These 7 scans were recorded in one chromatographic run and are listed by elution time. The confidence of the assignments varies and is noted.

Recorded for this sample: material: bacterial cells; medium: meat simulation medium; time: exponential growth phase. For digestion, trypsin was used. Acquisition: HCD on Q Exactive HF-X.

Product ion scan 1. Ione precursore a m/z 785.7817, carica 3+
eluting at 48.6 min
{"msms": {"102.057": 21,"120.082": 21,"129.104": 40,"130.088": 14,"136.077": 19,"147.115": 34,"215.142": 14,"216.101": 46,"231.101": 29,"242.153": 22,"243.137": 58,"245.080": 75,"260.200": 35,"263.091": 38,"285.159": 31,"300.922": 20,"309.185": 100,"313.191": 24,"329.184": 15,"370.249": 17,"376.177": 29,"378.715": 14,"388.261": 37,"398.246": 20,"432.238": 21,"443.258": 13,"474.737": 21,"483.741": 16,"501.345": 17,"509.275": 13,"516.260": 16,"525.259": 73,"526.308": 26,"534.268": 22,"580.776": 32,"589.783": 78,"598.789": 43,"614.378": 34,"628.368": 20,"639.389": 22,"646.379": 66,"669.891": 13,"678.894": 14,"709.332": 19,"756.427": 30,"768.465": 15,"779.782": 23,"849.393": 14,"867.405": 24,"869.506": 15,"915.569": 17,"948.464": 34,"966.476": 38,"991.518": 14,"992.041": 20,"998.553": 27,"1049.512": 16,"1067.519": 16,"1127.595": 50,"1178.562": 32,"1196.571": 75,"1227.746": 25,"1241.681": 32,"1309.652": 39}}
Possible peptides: {"RFQPVQIEEPSKEATIQILK with an M+1 precursor": "99%"}
Formula: C106H176N28O32
Theoretical neutral mass: 2353.3005 Da
Backbone bonds with an ion: 11 of 19
Fragment annotation: 102.057 immonium E, 120.082 immonium F, 129.104 y1-H2O, 130.088 y1-NH3, 147.115 y1, 260.200 y2, 313.191 internal PSK, 329.184 internal KEA, 378.715 b6(2+), 432.238 b3, 501.345 y4, 614.378 y11(2+), 628.368 b5, 669.891 y12-H2O(2+), 678.894 y12(2+), 756.427 b6, 779.782 precursor-NH3(3+), 869.506 b7, 915.569 y8, 991.518 b17(2+), 998.553 b8, 1127.595 b9, 1227.746 y11

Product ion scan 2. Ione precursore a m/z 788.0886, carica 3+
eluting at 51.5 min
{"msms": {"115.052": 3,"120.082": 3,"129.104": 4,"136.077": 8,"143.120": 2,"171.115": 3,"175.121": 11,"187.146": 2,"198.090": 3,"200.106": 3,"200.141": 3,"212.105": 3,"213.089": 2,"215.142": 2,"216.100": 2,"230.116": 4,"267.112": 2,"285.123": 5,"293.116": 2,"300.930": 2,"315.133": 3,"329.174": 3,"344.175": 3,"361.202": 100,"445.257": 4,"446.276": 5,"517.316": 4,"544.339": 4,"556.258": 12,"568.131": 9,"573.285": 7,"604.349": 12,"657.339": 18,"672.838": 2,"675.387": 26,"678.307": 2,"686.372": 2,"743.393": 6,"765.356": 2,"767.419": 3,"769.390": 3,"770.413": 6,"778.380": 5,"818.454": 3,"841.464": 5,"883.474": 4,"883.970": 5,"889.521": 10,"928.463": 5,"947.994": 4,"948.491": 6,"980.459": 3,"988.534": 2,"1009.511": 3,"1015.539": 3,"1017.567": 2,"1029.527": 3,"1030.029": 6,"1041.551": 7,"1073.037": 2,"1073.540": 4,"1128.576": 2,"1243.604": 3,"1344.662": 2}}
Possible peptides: {"VAAGYHDTLLSDTQTIASASAIR with an M+1 precursor": "99%"}
Formula: C101H165N29O36
Theoretical neutral mass: 2360.1972 Da
Backbone bonds with an ion: 12 of 22
Fragment annotation: 136.077 immonium Y, 143.120 a2, 171.115 b2, 175.121 y1, 200.106 internal AAG, 212.105 internal ASA-H2O, 230.116 internal ASA, 445.257 y9(2+), 446.276 y4, 517.316 y5, 604.349 y6, 672.838 b13(2+), 675.387 y7, 778.380 b15-H2O(2+), 889.521 y9, 928.463 b9, 1017.567 y10, 1041.551 b10, 1128.576 b11, 1243.604 b12, 1344.662 b13

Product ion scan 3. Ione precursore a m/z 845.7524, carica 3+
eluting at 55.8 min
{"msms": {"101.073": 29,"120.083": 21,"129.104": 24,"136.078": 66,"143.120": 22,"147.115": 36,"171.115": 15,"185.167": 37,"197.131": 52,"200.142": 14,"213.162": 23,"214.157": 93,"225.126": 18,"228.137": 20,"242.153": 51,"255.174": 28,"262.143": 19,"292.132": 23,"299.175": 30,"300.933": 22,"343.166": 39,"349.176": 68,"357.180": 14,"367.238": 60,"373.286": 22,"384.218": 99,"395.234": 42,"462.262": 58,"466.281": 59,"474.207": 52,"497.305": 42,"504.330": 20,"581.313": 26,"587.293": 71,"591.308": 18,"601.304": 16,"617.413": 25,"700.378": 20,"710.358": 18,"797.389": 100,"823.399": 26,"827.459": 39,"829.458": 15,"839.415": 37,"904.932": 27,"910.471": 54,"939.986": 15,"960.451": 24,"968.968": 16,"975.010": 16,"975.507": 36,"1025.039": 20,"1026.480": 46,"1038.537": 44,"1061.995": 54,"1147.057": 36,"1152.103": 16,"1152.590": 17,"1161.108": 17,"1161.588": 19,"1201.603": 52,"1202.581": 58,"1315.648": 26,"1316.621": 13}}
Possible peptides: {"QLGLADQYSDEIYQISEDYRK with an M+1 precursor": "99%"}
Formula: C111H168N28O40
Theoretical neutral mass: 2533.1973 Da
Backbone bonds with an ion: 15 of 20
Fragment annotation: 101.073 a1, 129.104 y1-H2O, 136.078 immonium Y, 143.120 internal LG-CO, 147.115 y1, 171.115 internal LG, 214.157 a2, 225.126 b2-NH3, 242.153 b2, 292.132 internal QY, 299.175 b3, 357.180 internal GLAD, 395.234 b4-NH3, 466.281 y3, 581.313 y4, 601.304 y9(2+), 710.358 y5, 797.389 y6, 823.399 y13(2+), 839.415 precursor-H2O(3+), 904.932 y14(2+), 910.471 y7, 960.451 y15-NH3(2+), 968.968 y15(2+), 1026.480 y16(2+), 1038.537 y8, 1061.995 y17(2+), 1147.057 y19(2+), 1201.603 y9, 1316.621 b12-NH3

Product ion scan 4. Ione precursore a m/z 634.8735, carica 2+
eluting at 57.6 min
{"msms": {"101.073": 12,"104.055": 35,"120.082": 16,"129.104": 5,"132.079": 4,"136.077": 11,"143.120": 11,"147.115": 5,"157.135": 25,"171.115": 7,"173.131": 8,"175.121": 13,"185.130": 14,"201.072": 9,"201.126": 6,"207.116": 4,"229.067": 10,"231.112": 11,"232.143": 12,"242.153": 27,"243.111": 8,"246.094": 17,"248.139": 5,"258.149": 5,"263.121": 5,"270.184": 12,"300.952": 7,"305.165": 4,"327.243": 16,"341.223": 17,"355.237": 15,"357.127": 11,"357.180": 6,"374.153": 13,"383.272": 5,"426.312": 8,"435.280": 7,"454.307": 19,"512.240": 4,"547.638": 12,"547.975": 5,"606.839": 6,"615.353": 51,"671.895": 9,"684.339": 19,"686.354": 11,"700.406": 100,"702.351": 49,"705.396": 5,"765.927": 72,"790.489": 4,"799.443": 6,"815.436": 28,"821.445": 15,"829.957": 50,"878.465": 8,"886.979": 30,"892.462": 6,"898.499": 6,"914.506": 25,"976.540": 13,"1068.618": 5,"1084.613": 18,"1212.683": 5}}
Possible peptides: {"AIGLVIP(+15.99)ELDGR": "65%", "none of these": "35%"}
Fragment annotation: 157.135 a2, 175.121 y1, 185.130 b2, 232.143 y2, 242.153 b3, 270.184 internal GLV, 327.243 a4, 355.237 b4, 383.272 internal IGLV, 426.312 a5, 454.307 b5, 684.339 y6-H2O, 702.351 y6, 815.436 y7, 914.506 y8, 1084.613 y10

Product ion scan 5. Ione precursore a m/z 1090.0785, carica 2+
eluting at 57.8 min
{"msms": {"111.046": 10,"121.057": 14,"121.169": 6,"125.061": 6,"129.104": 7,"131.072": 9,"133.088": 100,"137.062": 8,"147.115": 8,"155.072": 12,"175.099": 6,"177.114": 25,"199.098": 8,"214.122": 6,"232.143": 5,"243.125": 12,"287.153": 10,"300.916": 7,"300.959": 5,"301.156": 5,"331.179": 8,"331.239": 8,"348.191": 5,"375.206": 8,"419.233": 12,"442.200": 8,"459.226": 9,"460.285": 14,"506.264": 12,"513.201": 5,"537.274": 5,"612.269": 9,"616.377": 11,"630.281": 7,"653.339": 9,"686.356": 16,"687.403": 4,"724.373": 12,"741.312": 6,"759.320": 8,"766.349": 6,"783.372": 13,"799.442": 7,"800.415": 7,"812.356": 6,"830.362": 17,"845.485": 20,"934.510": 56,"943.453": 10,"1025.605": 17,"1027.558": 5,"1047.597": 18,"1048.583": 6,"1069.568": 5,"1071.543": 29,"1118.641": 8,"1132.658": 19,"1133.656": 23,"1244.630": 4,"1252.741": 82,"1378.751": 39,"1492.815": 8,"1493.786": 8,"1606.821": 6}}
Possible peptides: {"GTSNVLNNPYALPIAFSANSK with an M+1 precursor": "99%"}
Formula: C97H152N26O31
Theoretical neutral mass: 2177.1117 Da
Backbone bonds with an ion: 13 of 20
Fragment annotation: 129.104 y1-H2O, 147.115 y1, 301.156 internal SNV, 348.191 y3, 419.233 y4, 442.200 b5-NH3, 459.226 b5, 506.264 y5, 653.339 y6, 686.356 b7, 724.373 y7, 783.372 b8-NH3, 934.510 y9, 1047.597 y10, 1118.641 y11, 1244.630 b12, 1378.751 y13, 1492.815 y14, 1606.821 y15

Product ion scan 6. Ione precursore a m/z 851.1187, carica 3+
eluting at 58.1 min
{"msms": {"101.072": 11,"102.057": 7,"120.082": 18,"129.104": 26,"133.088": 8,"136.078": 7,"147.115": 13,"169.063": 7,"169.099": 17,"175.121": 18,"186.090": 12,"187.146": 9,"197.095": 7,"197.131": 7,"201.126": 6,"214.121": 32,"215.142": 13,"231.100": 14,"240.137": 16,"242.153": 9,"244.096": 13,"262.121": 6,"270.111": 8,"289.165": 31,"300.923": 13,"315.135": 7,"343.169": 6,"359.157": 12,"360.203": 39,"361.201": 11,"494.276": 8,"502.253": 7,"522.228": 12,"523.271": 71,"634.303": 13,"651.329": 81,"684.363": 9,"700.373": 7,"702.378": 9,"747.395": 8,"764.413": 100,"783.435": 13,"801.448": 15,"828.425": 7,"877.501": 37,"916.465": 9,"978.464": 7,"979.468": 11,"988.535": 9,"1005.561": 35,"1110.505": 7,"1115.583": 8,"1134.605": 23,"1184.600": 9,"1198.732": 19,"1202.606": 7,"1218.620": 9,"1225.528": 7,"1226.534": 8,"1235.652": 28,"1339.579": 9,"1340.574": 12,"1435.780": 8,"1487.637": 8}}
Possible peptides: {"EKTETLVDQASLTEQLLQYANR with an M+1 precursor": "99%"}
Formula: C109H180N30O40
Theoretical neutral mass: 2549.2973 Da
Backbone bonds with an ion: 14 of 21
Fragment annotation: 101.072 immonium Q, 102.057 a1, 136.078 immonium Y, 175.121 y1, 186.090 internal AN, 187.146 internal TL-CO, 197.131 internal TL-H2O, 201.126 internal SL, 215.142 internal TL, 231.100 internal TE, 240.137 b2-H2O, 242.153 internal QL, 244.096 internal DQ, 289.165 y2, 315.135 internal DQA, 360.203 y3, 523.271 y4, 634.303 y5-NH3, 651.329 y5, 684.363 b6-H2O, 702.378 b6, 747.395 y6-NH3, 764.413 y6, 783.435 b7-H2O, 801.448 b7, 828.425 b15-H2O(2+), 877.501 y7, 988.535 y8-NH3, 1005.561 y8, 1134.605 y9, 1184.600 b11-H2O, 1202.606 b11, 1218.620 y10-NH3, 1235.652 y10, 1435.780 y12

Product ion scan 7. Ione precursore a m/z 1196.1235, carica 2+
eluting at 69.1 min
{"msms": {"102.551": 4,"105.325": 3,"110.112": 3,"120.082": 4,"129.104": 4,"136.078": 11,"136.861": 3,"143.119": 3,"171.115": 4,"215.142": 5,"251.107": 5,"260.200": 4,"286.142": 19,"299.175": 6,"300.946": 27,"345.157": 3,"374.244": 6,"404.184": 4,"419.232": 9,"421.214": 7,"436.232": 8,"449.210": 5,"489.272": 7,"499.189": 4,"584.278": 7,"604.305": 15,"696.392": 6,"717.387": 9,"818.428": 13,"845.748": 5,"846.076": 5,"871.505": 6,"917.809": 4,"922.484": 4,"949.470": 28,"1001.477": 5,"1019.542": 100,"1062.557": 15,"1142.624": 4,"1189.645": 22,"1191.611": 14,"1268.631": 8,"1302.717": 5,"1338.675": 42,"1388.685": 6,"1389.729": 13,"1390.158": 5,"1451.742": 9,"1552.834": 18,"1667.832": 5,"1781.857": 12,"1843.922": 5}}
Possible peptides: {"AINFTGSFYSIGIPPEFIGFGR with an M+1 precursor": "98%"}
Formula: C115H164N26O30
Theoretical neutral mass: 2389.2107 Da
Backbone bonds with an ion: 11 of 21
Fragment annotation: 120.082 immonium F, 136.078 immonium Y, 143.119 internal IG-CO, 171.115 internal IG, 299.175 b3, 436.232 y4, 604.305 b6, 696.392 y6, 922.484 y8, 1001.477 b9, 1019.542 y9, 1189.645 y11, 1302.717 y12, 1389.729 y13, 1451.742 b14-NH3, 1552.834 y14, 1843.922 y17